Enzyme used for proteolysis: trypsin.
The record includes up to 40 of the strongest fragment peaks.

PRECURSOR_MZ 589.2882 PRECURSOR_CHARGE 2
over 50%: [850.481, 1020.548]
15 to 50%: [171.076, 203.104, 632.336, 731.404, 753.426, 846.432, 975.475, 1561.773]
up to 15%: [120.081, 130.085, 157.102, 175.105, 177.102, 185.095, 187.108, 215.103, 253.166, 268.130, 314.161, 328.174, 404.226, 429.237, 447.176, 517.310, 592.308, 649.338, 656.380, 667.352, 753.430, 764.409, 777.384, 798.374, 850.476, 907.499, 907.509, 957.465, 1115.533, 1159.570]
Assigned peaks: y3 (404.226) | y4 (517.310) | y5 (632.336) | y6 (731.404) | y7 (846.432) | y8 (975.475) | b2 (203.104) | b4 (447.176) | y8-H2O (957.465) | b2-H2O (185.095) | a2 (175.105) | int VDLT (429.237)
Top hit: TTEDVDLTQR
Certainty: 99%
PTMs: none
Molecular formula: C47H80N14O21
Calculated mass: 1176.5622 Da
Precursor error: -0.3 ppm
Backbone bonds with an ion: 6 of 9
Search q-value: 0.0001
Residues whose order the peaks leave open: T8-R10